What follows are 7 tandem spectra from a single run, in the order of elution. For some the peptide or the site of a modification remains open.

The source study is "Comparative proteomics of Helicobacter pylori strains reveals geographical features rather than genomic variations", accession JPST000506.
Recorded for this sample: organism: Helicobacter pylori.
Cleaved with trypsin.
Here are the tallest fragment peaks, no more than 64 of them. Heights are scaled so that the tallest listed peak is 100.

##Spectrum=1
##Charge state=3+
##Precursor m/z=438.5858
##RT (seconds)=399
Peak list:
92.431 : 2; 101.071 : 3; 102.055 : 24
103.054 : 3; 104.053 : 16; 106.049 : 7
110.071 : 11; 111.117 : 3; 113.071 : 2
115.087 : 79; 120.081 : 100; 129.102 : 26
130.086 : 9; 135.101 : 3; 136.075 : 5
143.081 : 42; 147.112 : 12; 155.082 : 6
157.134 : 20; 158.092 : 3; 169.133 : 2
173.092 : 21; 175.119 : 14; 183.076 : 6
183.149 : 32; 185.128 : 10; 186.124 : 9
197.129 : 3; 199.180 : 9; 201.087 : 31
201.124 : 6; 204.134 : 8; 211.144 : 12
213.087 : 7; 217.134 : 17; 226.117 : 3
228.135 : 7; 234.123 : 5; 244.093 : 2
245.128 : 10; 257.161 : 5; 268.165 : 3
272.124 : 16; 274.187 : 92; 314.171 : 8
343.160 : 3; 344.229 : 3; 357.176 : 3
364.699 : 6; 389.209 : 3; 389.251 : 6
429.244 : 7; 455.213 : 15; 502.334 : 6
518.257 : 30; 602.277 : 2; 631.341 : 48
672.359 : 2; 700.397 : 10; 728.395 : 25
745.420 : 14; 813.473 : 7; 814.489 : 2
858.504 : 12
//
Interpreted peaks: -
Candidate: not identified
Neutral mass: 1312.736 Da

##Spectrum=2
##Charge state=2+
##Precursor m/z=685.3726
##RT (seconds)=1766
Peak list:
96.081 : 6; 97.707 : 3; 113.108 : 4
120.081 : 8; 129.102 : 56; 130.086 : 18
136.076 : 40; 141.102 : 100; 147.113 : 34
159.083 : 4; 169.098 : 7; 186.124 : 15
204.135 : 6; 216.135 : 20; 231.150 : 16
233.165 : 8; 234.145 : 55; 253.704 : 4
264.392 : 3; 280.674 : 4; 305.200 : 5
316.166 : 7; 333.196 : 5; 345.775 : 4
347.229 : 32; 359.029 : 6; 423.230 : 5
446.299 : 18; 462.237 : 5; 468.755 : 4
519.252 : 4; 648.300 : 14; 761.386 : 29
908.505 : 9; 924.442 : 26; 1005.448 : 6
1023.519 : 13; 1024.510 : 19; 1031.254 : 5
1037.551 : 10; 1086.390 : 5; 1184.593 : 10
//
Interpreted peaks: -
Candidate: unidentified
Neutral mass: 1368.731 Da

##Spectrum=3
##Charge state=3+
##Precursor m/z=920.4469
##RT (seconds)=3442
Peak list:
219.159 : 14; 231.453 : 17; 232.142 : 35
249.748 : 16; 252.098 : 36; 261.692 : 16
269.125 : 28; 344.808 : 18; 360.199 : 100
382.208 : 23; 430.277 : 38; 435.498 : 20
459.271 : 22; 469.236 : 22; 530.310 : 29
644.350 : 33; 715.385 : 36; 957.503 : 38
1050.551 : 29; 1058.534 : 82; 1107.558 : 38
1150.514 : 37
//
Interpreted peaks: -
Candidate: not identified
Neutral mass: 2758.319 Da

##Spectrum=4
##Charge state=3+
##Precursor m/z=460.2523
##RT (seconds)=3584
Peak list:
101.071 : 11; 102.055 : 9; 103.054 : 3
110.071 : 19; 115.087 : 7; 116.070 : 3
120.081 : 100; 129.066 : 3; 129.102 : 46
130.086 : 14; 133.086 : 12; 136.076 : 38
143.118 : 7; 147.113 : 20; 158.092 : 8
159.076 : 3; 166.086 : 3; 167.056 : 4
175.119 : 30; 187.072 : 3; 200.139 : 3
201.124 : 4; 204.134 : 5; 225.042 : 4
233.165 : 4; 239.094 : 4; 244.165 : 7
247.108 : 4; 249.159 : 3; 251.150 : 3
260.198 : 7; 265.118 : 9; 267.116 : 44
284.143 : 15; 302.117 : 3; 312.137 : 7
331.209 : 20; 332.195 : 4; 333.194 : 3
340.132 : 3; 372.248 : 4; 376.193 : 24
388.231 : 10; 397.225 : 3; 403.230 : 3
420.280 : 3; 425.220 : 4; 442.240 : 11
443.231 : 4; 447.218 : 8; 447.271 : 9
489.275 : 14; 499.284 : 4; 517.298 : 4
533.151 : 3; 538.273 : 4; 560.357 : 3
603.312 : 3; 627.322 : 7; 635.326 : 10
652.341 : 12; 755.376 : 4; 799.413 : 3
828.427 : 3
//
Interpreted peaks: -
Candidate: no confident match
Neutral mass: 1377.735 Da

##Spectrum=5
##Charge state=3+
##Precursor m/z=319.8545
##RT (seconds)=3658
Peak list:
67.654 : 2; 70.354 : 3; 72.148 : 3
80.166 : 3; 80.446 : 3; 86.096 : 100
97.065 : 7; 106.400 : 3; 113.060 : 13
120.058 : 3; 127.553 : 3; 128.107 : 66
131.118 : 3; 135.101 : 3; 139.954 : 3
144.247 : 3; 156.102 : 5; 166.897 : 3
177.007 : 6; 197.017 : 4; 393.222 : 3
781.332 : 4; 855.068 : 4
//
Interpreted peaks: -
Candidate: not identified
Neutral mass: 956.542 Da

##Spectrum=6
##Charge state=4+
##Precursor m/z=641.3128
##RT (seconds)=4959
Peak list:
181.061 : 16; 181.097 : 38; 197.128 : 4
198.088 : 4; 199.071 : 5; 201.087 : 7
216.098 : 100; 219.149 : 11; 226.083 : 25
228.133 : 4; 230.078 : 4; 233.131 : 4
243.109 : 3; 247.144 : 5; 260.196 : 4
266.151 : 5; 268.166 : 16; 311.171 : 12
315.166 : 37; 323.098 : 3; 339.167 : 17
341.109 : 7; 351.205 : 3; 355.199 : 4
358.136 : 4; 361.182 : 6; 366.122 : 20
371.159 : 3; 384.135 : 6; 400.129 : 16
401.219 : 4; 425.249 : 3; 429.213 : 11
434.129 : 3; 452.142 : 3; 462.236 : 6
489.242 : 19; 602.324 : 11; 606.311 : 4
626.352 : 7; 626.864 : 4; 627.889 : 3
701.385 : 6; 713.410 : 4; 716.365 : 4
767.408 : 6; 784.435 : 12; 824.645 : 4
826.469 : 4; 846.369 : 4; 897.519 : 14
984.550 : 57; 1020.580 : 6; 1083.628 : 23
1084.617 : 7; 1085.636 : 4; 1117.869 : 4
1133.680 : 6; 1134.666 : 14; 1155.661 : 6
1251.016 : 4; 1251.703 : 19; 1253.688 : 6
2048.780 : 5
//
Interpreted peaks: -
Candidate: no peptide assigned
Neutral mass: 2561.222 Da

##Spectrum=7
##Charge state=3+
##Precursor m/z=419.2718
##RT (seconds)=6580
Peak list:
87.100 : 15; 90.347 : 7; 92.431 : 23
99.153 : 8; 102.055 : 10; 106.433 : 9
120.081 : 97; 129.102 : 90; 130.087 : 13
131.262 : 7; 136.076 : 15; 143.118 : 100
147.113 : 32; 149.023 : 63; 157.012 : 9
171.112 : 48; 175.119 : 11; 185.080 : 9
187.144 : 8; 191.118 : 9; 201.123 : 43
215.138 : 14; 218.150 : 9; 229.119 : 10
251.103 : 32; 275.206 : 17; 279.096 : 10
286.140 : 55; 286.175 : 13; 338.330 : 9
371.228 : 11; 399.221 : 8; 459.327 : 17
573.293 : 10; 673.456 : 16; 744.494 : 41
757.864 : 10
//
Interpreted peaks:
| m/z | ion |
|---|---|
| 129.102 | y1-H2O |
| 130.087 | y1-NH3 |
| 143.118 | a2 |
| 147.113 | y1 |
| 171.112 | b2 |
| 275.206 | y2 |
| 286.140 | internal GLD |
| 286.175 | internal IAT |
| 371.228 | a4 |
| 399.221 | b4 |
| 459.327 | y4 |
| 673.456 | y6 |
| 744.494 | y7 |
Candidate: IGLDIATLALKK 98%
Modifications: none; Mass error: +1.9 ppm; Cleavages seen: 7 of 11; Neutral mass: 1254.794 Da